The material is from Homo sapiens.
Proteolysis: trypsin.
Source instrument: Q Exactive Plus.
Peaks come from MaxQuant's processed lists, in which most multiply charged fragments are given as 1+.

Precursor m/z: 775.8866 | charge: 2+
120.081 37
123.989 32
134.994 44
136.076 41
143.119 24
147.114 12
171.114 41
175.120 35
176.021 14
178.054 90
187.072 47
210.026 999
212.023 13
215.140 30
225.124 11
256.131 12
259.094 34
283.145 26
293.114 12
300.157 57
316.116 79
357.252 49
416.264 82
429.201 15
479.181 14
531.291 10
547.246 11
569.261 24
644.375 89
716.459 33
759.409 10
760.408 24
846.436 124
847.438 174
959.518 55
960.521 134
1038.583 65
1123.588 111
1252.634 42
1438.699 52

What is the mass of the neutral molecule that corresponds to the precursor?
M = (m/z − 1.00728) × 2 = 1549.759 Da.

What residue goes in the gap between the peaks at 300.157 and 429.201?
With a residue mass of 129.043, glutamate (E) matches the gap of 129.044.

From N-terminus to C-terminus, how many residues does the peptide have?
Peptide length = 13 residues.

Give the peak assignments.
* 175.12 = y1
* 416.26 = y3
* 531.29 = y4
* 644.38 = y5
* 759.41 = y6
* 846.44 = y7
* 959.52 = y8
* 171.11 = b2
* 300.16 = b3
* 429.20 = b4
* 143.12 = a2
* 316.12 = int GEE
* 479.18 = int GEEY
* 136.08 = immonium Y

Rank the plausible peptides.
#1 IGEEYISDLDQLR [99%]

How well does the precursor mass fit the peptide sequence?
Referenced to the computed m/z of 775.8885, the error is -2.4 ppm.

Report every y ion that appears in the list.
y1, y3, y4, y5, y6, y7 and y8.